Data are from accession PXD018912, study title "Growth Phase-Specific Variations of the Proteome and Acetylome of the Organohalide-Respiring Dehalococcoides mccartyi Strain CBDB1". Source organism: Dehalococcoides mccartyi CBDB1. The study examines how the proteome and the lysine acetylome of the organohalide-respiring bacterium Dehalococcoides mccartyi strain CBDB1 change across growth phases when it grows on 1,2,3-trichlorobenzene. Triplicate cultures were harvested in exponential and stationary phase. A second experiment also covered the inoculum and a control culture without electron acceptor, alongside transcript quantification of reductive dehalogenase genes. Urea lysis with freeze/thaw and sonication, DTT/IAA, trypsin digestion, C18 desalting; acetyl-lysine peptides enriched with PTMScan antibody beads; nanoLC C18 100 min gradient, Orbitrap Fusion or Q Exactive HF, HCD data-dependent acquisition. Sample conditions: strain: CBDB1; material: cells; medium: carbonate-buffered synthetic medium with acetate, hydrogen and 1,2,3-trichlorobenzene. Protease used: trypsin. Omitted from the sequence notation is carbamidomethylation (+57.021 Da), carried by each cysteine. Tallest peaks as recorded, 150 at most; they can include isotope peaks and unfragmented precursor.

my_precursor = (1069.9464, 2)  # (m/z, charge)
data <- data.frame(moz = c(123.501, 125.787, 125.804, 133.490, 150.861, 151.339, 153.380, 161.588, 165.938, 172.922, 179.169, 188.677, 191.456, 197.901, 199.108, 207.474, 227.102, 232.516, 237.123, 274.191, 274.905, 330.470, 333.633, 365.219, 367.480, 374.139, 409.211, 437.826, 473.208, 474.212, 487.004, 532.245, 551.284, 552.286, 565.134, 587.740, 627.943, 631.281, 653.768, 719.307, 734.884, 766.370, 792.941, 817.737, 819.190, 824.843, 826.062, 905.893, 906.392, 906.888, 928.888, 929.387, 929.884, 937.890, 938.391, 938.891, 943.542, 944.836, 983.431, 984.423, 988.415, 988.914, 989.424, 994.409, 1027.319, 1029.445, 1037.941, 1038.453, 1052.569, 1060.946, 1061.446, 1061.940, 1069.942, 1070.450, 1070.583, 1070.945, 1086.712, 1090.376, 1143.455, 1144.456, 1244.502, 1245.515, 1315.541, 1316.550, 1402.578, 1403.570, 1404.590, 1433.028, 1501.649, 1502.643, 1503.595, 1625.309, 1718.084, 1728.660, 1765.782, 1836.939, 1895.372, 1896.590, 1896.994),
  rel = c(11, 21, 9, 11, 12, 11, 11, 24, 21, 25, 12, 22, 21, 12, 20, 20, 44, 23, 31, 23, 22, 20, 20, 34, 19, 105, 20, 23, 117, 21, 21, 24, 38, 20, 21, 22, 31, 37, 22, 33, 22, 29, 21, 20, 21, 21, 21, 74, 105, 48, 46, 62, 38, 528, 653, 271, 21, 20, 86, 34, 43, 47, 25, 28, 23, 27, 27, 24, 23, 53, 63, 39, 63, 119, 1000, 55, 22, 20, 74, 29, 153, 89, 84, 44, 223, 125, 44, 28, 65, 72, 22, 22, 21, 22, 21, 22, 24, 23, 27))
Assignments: int(TP) 199.108; int(PE) 227.102; a2 237.123; y3 365.219; int(PEM[+15.9949]) 374.139; b4-H2O 473.208; b4-H2O 13C 474.212; y5 551.284; y5 13C 552.286; int(PEM[+15.9949]VSA) 631.281; b6-H2O 719.307; y7 766.370; y15++ 824.843; y17-CH4SO++ 905.893; y17-CH4SO++ 13C 906.392; y17-CH4SO++ 13C2 906.888; y17-H2O++ 928.888; y17-NH3++ 929.387; y17-NH3++ 13C 929.884; y17++ 937.890; y17++ 13C 938.391; y17++ 13C2 938.891; y9 983.431; y18++ 988.415; y18++ 13C 988.914; y18++ 13C2 989.424; precursor-CH4SO++ 1037.941; precursor-H2O++ 1060.946; precursor-H2O++ 13C 1061.446; precursor-H2O++ 13C2 1061.940; precursor++ 1069.942; precursor++ 13C 1070.450; precursor++ 13C2 1070.945; y10 1143.455; y10 13C 1144.456; y11 1244.502; y11 13C 1245.515; y12 1315.541; y12 13C 1316.550; y13 1402.578; y13 13C 1403.570; y14 1501.649; y14 13C 1502.643
First choice: YTPEM[+15.9949]VSATCGCSQADFAK (prob. 99%)
Modifications: oxidation on M5
Calculated mass: 2137.8755 Da
Error: +1.3 ppm
Backbone bonds with an ion: 12 of 18
From protein: Formate dehydrogenase, major subunit (fdnG, A0A916KLL6)
Protein positions: 375-393
Protein's organism: Dehalococcoides mccartyi
Observed mass: 2137.878 Da
Stretches of unproven order: P3-E4, G11-C12, S13-Q14, A15-D16, F17-K19